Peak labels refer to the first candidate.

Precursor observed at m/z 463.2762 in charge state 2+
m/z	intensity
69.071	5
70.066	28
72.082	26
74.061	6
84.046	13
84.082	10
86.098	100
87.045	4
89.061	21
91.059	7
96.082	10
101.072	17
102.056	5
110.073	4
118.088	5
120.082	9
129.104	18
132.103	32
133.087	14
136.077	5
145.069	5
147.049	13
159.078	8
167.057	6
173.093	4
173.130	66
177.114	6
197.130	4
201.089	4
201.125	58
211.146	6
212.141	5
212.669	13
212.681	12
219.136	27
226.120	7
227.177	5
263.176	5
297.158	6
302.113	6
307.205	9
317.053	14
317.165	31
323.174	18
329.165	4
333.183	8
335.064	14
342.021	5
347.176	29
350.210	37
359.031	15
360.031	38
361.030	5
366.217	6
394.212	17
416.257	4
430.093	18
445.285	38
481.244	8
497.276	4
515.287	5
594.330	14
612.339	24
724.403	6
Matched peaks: 132.103 y1, 219.136 y2, 515.287 y5, 612.339 y6, 201.125 b2, 497.276 y5-H2O, 594.330 y6-H2O, 74.061 a1, 173.130 a2, 297.158 int PQA, 323.174 int PPQ, 394.212 int PPQA, 481.244 int PPQAS, 70.066 immonium P, 72.082 immonium V, 84.046 immonium Q-NH3, 86.098 immonium L/I, 101.072 immonium Q
Putative IDs:
#1 TVIPPQASL	99%
Modifications: none | Formula: C42H72N10O13 | Calculated mass: 924.5280 Da | Precursor error: +10.6 ppm | Cleavages seen: 5 of 8 | Protein's organism: Homo sapiens | Stretches of unproven order: T1-V2, P5-A7

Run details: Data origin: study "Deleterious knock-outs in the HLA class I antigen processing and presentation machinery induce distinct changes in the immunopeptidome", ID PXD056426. The specimen is from Homo sapiens. Conditions of this sample: strain: HAP1; material: cultured cells; extract: HLA class I immunopeptides (W6/32 immunoprecipitation). Digestion enzyme: none used. Fragmentation was carried out by HCD, with Q Exactive HF as the instrument.